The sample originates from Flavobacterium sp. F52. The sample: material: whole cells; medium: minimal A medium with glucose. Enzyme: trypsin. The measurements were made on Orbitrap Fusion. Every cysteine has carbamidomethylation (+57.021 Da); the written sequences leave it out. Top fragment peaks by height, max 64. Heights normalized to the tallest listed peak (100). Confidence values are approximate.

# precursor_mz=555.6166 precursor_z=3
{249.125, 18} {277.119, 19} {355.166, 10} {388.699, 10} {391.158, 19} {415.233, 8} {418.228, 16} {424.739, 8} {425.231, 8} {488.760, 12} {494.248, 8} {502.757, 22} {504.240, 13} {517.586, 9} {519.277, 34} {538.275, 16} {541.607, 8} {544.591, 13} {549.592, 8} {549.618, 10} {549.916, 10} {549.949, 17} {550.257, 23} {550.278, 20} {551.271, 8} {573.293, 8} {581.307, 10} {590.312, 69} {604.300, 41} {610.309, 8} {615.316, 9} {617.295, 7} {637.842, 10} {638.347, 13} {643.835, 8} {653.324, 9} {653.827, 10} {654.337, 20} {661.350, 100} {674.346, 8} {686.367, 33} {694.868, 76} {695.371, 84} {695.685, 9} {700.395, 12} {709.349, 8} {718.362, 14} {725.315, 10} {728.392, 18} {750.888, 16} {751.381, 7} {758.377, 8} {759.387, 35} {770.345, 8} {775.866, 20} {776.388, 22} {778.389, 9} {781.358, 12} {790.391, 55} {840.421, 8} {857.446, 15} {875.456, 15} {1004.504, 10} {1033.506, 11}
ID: FENLKGSVEAATEAAK - near certain, 99%
Mods: none
Monoisotopic mass: 1663.8417 Da
Precursor mass error: -8.2 ppm
Matched intensity: 70%
Measured neutral mass: 1663.828 Da
Annotation: a2 at 249.13; b2 at 277.12; b7^2+ at 388.70; b3 at 391.16; y4 at 418.23; y10^2+ at 488.76; b9-NH3^2+ at 494.25; b9^2+ at 502.76; b4 at 504.24; y5 at 519.28; b10^2+ at 538.28; parent-H2O^3+ at 549.62; parent-NH3^3+ at 549.95; parent-NH3^3+ 13C at 550.28; y6-NH3 at 573.29; y12^2+ at 581.31; y6 at 590.31; b5-NH3 at 615.32; y13^2+ at 637.84; y13^2+ 13C at 638.35; y7 at 661.35; y14-NH3^2+ at 686.37; y14^2+ at 694.87; y14^2+ 13C at 695.37; y15-NH3^2+ at 750.89; b7-H2O at 758.38; y15^2+ at 759.39; b7 at 776.39; y8 at 790.39; b8-H2O at 857.45; b8 at 875.46; b9 at 1004.50; y11 at 1033.51